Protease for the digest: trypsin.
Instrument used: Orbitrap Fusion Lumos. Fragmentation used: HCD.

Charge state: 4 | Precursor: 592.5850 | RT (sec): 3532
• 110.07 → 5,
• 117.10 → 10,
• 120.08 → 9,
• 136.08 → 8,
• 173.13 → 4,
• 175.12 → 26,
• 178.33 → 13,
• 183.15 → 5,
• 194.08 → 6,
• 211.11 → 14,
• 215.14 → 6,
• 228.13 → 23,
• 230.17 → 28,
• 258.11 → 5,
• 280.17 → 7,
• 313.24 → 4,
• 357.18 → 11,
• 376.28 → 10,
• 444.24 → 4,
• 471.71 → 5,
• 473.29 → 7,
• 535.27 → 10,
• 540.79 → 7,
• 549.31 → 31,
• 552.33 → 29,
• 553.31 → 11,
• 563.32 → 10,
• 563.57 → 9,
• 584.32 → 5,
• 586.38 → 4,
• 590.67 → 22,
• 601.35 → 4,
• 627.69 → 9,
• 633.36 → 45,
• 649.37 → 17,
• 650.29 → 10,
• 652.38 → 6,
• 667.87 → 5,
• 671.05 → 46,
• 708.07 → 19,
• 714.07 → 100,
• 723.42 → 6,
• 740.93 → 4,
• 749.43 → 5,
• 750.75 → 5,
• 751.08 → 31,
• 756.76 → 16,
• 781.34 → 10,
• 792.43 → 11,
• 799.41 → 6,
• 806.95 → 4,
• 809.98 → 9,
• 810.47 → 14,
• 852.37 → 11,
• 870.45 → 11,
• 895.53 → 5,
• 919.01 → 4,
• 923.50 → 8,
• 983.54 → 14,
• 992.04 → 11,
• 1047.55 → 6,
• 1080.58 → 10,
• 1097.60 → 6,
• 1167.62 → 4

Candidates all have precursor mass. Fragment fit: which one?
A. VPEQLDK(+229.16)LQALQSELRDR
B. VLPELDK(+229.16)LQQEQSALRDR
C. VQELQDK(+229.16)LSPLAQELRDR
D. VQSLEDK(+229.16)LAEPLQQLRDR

C - VQELQDK(+229.16)LSPLAQELRDR.

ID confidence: almost certain
Interpreted peaks:
175.12  y1
211.11  b2-NH3
228.13  b2
230.17  intact tag
258.11  internal QE
280.17  y4++
357.18  b3
444.24  y7++
473.29  internal DK(+229.16)
540.79  y9-NH3++
549.31  y9++
552.33  y12+++
586.38  internal DK(+229.16)L
590.67  y13+++
601.35  internal QDK(+229.16)
633.36  y14+++
649.37  y11++
671.05  y15+++
714.07  y16+++
740.93  b11++
756.76  y17+++
799.41  y6-NH3
870.45  y7-NH3
983.54  y8-NH3
1080.58  y9-NH3
1097.60  y9
1167.62  y10-NH3